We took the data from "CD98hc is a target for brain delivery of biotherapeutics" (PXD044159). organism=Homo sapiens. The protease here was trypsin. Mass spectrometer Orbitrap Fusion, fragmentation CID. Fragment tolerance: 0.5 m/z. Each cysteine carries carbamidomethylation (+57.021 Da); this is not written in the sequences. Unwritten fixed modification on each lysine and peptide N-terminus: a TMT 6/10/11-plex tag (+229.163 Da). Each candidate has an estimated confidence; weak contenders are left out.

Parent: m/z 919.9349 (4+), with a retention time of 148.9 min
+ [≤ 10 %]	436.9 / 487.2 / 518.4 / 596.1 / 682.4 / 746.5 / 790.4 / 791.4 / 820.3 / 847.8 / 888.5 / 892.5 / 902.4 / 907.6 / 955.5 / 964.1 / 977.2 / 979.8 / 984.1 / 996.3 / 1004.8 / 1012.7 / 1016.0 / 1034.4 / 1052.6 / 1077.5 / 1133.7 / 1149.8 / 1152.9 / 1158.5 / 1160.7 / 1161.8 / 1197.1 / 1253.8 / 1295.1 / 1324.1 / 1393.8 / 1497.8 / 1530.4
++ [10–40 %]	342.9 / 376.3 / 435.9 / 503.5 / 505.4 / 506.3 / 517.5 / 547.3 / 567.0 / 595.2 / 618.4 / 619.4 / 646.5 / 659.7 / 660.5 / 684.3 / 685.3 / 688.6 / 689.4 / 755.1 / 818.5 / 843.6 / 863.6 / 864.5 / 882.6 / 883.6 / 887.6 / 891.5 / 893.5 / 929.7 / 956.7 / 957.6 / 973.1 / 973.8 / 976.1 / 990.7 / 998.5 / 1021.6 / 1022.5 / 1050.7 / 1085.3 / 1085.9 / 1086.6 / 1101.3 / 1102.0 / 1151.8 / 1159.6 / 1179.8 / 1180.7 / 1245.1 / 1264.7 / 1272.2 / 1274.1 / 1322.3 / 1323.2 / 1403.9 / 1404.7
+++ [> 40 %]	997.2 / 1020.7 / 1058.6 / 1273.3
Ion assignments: no assignments
Top hit: no confident match